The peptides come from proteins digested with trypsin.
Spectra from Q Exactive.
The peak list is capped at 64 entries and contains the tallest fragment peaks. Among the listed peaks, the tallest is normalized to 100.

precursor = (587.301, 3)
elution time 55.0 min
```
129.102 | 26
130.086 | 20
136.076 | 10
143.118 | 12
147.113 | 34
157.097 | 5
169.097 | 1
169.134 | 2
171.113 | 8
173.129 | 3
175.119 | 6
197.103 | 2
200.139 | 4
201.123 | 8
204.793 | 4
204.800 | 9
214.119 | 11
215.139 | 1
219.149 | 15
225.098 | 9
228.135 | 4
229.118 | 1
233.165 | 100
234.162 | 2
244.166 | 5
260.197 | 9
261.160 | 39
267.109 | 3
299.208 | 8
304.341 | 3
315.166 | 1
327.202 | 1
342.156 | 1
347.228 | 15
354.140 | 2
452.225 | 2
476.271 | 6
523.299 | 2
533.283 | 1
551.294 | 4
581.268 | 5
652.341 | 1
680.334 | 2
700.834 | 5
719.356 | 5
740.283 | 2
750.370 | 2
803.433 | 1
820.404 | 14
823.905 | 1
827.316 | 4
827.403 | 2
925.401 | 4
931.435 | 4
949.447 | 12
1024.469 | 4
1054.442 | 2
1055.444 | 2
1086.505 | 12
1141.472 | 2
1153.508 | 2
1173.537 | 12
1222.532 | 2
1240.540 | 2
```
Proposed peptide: IFVGGLSHETNEESLK
Conf.: 99%
PTMs: none
Monoisotopic mass: 1758.8788 Da
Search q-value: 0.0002
Residues whose order the peaks leave open: G4-L6, N11-E12
Assigned peaks: 129.102 [y1-H2O]; 130.086 [y1-NH3]; 143.118 [internal-GL-CO]; 147.113 [y1]; 157.097 [internal-VG]; 171.113 [internal-GL]; 173.129 [internal-LS-CO]; 197.103 [internal-SH-CO]; 201.123 [internal-LS]; 214.119 [internal-VGG]; 225.098 [internal-SH]; 228.135 [internal-GGL]; 233.165 [a2]; 260.197 [y2]; 261.160 [b2]; 267.109 [internal-HE]; 315.166 [internal-GGLS]; 327.202 [internal-VGGL]; 347.228 [y3]; 354.140 [internal-SHE]; 476.271 [y4]; 700.834 [y13 2+]; 719.356 [y6]; 750.370 [y14 2+]; 820.404 [y7]; 823.905 [y15 2+]; 931.435 [y8-H2O]; 949.447 [y8]; 1086.505 [y9]; 1173.537 [y10]